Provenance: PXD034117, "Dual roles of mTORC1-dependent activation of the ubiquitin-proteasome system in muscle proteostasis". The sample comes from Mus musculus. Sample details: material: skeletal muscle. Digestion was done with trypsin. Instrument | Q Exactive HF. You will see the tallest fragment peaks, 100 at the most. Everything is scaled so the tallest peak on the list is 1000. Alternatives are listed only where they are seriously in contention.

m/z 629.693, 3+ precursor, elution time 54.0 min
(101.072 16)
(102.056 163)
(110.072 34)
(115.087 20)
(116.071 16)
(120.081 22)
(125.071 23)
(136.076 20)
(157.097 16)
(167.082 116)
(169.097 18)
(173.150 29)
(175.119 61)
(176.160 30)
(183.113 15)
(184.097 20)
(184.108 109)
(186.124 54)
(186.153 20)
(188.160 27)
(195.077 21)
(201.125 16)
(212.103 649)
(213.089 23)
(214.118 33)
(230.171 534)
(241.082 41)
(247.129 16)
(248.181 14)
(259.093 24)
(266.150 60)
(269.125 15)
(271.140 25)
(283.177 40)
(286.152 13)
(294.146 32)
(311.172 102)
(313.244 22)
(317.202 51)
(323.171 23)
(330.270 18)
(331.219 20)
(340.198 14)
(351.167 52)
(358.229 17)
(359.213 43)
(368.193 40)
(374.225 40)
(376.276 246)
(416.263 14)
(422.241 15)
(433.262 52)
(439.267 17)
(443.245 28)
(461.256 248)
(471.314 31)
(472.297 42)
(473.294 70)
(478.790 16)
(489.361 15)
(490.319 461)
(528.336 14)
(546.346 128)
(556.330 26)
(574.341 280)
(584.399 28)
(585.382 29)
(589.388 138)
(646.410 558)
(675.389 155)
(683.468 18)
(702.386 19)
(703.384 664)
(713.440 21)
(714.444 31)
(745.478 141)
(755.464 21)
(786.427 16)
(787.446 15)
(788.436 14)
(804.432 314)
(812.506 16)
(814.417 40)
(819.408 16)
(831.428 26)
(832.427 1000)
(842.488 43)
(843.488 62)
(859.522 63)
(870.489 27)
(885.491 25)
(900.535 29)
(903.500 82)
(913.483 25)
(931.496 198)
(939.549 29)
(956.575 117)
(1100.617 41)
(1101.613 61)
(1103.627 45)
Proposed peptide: [TMT6plex]-SGSLEEVPNVGVNK[TMT6plex]
P(correct): 99%
Not ruled out: none
Calculated mass: 1886.0515 Da | Intensity explained: 81% | Backbone bonds with an ion: 13 of 13 | Protein match: Biliverdin reductase A (Blvra, Q9CY64) | Protein positions: 234-247 | Taxon: Mus musculus | Order not fixed by the main ion series: none
Interpreted peaks: 102.056: immonium E; 157.097: int. VG; 183.113: int. SL-H2O; 184.108: int. PN-CO; 186.124: int. NV-CO; 201.125: int. SL; 212.103: int. PN; 214.118: int. NV; 230.171: tag ion; 241.082: int. EE-H2O; 259.093: int. EE; 271.140: int. NVG; 311.172: int. VPN; 317.202: b1; 368.193: int. PNVG; 374.225: b2; 376.276: y1; 433.262: a3; 443.245: b3-H2O; 461.256: b3; 473.294: y2-NH3; 478.790: y7²⁺; 490.319: y2; 546.346: a4; 556.330: b4-H2O; 574.341: b4; 589.388: y3; 646.410: y4; 675.389: a5; 703.384: b5; 745.478: y5; 804.432: a6; 814.417: b6-H2O; 832.427: b6; 842.488: y6-NH3; 859.522: y6; 903.500: a7; 913.483: b7-H2O; 931.496: b7; 939.549: y7-NH3; 956.575: y7